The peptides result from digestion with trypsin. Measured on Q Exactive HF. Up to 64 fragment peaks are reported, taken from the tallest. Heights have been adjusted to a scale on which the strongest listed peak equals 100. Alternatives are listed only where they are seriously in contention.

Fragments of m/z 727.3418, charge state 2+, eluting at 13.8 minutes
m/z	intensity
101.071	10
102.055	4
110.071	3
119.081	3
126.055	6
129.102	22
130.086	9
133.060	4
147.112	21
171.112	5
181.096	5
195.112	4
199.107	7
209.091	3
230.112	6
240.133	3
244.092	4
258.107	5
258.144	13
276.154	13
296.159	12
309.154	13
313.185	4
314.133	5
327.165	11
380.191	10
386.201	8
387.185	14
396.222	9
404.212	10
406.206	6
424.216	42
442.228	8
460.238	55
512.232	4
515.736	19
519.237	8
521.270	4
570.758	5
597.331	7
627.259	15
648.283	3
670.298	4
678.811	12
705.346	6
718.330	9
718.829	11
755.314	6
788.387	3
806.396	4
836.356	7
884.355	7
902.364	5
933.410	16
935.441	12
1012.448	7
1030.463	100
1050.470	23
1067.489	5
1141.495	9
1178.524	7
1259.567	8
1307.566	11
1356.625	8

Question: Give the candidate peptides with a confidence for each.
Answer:
- PPTQPPSTEDQEK, 99%

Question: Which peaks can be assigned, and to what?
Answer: 101.071 = immonium Q, 102.055 = immonium E, 129.102 = y1-18, 130.086 = y1-17, 147.112 = y1, 171.112 = internal-PT-28, 181.096 = internal-PT-18, 195.112 = b2, 199.107 = internal-PT, 230.112 = internal-TQ, 244.092 = internal-DQ, 258.107 = internal-QE, 258.144 = y2-18, 276.154 = y2, 296.159 = b3, 309.154 = internal-PTQ-18, 327.165 = internal-PTQ, 386.201 = y3-18, 387.185 = y3-17, 396.222 = a4, 404.212 = y3, 406.206 = b4-18, 424.216 = b4, 512.232 = internal-PPSTE, 515.736 = y9^2+, 519.237 = y4, 521.270 = b5, 570.758 = y10-18^2+, 627.259 = internal-PPSTED, 648.283 = y5, 670.298 = y12-17^2+, 678.811 = y12^2+, 705.346 = b7, 718.330 = parent-18^2+, 718.829 = parent-17^2+, 788.387 = b8-18, 806.396 = b8, 836.356 = y7, 933.410 = y8, 935.441 = b9, 1012.448 = y9-18, 1030.463 = y9, 1050.470 = b10, 1141.495 = y10-17, 1178.524 = b11, 1259.567 = y11, 1307.566 = b12, 1356.625 = y12